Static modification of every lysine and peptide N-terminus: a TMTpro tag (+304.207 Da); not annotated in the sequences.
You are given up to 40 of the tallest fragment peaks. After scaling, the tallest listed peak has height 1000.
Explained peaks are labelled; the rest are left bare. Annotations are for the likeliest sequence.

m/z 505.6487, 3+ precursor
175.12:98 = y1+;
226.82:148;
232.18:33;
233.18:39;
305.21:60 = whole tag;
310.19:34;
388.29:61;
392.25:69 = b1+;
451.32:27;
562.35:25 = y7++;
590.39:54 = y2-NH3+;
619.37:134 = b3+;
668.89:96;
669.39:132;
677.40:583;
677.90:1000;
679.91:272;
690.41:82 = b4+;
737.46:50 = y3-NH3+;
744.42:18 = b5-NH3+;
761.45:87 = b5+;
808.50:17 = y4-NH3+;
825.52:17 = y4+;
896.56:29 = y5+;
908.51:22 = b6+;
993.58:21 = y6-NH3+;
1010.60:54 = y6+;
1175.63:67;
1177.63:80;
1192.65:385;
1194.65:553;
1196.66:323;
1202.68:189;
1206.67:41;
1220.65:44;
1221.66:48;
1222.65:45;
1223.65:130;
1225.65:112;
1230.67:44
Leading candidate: SINAAFKR [0.90]
Modifications: only the fixed ones; Formula: C56[13C]14H117N15[15N]4O17; Calculated monoisotopic mass: 1513.9226 Da; Share of listed intensity explained: 16%; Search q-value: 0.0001

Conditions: The peptides result from digestion with trypsin. Spectrometer: Orbitrap Fusion Lumos.